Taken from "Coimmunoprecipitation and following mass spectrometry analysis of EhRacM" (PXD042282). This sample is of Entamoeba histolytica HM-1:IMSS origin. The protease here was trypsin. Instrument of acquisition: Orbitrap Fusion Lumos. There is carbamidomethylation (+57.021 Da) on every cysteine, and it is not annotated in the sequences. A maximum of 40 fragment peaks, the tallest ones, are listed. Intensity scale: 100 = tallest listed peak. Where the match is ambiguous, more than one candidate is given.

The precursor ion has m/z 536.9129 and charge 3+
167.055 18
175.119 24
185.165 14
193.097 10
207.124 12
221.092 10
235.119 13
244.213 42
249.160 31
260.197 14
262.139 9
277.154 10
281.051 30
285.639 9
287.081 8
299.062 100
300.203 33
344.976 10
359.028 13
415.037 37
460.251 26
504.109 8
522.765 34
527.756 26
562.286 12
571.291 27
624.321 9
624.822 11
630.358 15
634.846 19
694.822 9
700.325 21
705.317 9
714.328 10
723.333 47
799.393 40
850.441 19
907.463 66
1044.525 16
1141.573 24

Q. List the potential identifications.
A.
1) YGSCPHGGYGLGVER: 99%

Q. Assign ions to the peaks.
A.
y1	175.12
y4	460.25
y6	630.36
y8	850.44
y9	907.46
y10	1044.53
y10++	522.77
y11	1141.57
y11++	571.29
y13++	694.82
y14++	723.33
b2	221.09
y11-H2O++	562.29
y14-H2O++	714.33
a2	193.10

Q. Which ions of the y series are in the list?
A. y1, y4, y6, y8, y9, y10, y11, y13 and y14.